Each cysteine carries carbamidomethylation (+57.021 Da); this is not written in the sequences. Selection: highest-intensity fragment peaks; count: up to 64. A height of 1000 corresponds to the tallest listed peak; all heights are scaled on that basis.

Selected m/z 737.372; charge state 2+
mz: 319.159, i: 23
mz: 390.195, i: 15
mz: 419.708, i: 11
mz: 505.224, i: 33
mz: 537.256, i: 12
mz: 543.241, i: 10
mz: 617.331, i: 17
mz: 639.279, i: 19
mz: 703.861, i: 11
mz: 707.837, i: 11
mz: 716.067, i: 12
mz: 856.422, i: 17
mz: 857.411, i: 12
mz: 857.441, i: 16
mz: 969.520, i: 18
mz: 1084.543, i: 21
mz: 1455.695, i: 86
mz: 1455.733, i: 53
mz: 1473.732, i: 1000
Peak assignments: 319.159: y3 | 390.195: y4 | 505.224: y5 | 856.422: b8 | 969.520: b9 | 1084.543: b10 | 419.708: b8-H2O++ | 1473.732: precursor
First choice: RPAPDFTAIDADGK (prob. 0.85); else anything else (prob. 0.15)
Chemical formula: C64H100N18O22 | Calculated mass: 1472.7260 Da | Intensity explained: 81% | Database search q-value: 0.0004 | From protein: Thiol-disulfide isomerase and thioredoxin (CCNA_00220, A0A0H3C425) | Specificity: one end was not made by the enzyme | Order not shown by the fragments: R1-A8, D12-K14

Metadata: The sample material stems from Caulobacter vibrioides NA1000. Sample conditions: strain: NA1000; medium: PYE. Cleavage enzyme: trypsin. For these measurements the instrument was timsTOF Pro.